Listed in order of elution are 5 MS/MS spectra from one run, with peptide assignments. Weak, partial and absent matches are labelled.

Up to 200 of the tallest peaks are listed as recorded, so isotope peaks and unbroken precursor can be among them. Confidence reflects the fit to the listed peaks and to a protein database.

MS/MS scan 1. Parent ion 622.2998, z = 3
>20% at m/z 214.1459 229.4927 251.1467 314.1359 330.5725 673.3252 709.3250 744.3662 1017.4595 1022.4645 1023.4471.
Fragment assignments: 314.1359: internal-PTD; 673.3252: y6; 709.3250: b7; 744.3662: y7; 1022.4645: b10
Top hit: ATGNHDIPTDVASTNSHK
Posterior probability: 60%

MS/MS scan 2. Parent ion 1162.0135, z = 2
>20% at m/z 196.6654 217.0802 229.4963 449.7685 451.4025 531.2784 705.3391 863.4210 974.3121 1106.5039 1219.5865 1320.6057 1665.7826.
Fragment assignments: 531.2784: y5; 705.3391: y7; 863.4210: y9; 1106.5039: y11; 1219.5865: y12; 1320.6057: y13
Top hit: ANETNETNETIENSASSPTEGK
Posterior probability: 90%

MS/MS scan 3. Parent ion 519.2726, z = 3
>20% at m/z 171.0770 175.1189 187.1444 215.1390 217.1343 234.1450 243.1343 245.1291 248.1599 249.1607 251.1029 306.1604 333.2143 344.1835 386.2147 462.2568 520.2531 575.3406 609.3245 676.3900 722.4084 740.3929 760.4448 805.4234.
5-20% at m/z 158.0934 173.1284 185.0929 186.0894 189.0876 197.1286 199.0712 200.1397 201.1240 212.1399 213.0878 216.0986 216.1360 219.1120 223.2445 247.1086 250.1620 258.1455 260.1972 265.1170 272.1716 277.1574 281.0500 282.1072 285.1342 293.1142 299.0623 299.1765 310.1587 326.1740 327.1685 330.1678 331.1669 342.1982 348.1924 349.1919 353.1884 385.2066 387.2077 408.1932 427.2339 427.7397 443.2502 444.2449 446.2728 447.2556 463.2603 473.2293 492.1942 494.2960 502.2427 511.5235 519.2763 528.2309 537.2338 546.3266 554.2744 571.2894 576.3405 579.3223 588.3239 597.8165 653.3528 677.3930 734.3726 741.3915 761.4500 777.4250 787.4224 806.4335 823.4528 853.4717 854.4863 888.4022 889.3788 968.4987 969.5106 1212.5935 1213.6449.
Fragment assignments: 199.0712: b2-NH3; 216.0986: b2; 216.1360: y2-H2O; 234.1450: y2; 326.1740: internal-ETI-H2O; 327.1685: b3-NH3; 333.2143: y3; 344.1835: internal-ETI; 408.1932: internal-PFY; 443.2502: internal-TIEV; 444.2449: y4-H2O; 462.2568: y4; 463.2603: y4 isotope; 519.2763: p³⁺; 537.2338: internal-PFYE; 571.2894: b5-NH3; 575.3406: y5; 576.3405: y5 isotope; 676.3900: y6; 677.3930: y6 isotope; 787.4224: y7-H2O; 805.4234: y7; 806.4335: y7 isotope; 968.4987: y8; 969.5106: y8 isotope
Top hit: NTKPFYETIEVSK
Posterior probability: 99%

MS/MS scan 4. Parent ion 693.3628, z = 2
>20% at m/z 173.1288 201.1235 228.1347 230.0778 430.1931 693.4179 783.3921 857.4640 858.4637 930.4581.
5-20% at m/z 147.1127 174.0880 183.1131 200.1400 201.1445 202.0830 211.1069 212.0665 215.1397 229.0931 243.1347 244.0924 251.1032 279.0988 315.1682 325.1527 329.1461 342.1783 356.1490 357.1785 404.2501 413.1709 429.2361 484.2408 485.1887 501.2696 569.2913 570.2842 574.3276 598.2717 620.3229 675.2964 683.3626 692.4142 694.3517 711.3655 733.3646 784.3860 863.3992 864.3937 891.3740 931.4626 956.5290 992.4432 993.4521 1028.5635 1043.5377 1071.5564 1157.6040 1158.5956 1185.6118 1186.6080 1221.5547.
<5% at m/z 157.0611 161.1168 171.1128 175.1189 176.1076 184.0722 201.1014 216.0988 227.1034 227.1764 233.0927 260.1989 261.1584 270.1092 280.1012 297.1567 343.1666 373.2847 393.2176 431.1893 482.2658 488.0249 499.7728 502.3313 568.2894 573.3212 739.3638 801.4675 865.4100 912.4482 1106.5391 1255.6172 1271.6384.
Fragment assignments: 147.1127: y1; 173.1288: a2; 183.1131: b2-H2O; 201.1235: b2; 260.1989: y2; 297.1567: b3-H2O; 315.1682: b3; 329.1461: internal-NDV; 356.1490: internal-PEE; 373.2847: y3; 413.1709: b4-NH3; 429.2361: y7²⁺; 430.1931: b4; 485.1887: internal-PEEE; 502.3313: y4; 598.2717: internal-PEEEL; 857.4640: y7; 858.4637: y7 isotope; 956.5290: y8; 1071.5564: y9; 1185.6118: y10; 1186.6080: y10 isotope
Top hit: SLNDVPEEELLK
Posterior probability: 99%

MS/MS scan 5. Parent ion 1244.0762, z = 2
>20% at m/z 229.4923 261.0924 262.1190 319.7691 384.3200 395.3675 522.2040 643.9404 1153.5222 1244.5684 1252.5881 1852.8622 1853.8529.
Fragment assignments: 261.0924: internal-ME; 262.1190: b2; 522.2040: b4; 1153.5222: y10; 1252.5881: y11; 1852.8622: y16; 1853.8529: y16 isotope
Top hit: FNMELPLENFVDDNGEAELYK
Posterior probability: 90%

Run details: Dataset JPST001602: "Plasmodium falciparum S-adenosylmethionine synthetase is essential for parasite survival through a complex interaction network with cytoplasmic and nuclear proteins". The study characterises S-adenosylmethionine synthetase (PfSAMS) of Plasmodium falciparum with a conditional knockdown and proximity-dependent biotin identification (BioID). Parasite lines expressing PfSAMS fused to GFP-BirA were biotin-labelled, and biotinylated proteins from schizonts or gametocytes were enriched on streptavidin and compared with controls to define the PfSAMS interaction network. The sample: organism: Plasmodium falciparum; strain: NF54; extract: streptavidin pull-down of biotinylated proteins; method: nanoLC-MS/MS Orbitrap Exploris 480 DDA positive mode. enzyme=trypsin. Fragmentation: HCD.